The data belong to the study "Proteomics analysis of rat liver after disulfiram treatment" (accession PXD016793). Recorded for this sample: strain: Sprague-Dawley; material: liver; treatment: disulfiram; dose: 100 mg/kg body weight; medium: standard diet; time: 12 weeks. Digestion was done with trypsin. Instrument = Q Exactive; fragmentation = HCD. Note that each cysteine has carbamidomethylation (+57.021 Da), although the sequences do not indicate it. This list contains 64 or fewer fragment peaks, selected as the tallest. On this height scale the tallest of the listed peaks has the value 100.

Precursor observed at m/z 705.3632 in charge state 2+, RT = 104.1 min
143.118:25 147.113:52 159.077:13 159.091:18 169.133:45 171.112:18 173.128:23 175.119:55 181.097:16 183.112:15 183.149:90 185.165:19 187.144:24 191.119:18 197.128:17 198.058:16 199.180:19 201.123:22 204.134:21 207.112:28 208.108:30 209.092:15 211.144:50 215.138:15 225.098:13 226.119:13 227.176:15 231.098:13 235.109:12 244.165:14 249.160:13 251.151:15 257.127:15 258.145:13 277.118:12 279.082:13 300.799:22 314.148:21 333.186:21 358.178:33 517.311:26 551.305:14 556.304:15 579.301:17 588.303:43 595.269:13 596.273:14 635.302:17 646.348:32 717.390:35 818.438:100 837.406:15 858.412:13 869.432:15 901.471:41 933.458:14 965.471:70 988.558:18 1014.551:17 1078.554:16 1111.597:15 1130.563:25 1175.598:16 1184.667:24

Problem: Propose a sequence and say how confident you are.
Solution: {"FSPLM[Oxidation]TAEALGTR": "90%"}

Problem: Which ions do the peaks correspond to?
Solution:
ion	m/z
y1+	175.12
a2+	207.11
b2+	235.11
b3-H2O+	314.15
y3+	333.19
internal PLM[Oxidation]	358.18
y5+	517.31
y11-CH4SO++	556.30
y11-H2O++	579.30
y11++	588.30
y6+	646.35
y7+	717.39
y8+	818.44
y9-CH4SO+	901.47
y9+	965.47
y10-CH4SO+	1014.55
y10+	1078.55
y11+	1175.60

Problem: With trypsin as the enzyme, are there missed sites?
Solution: It has none.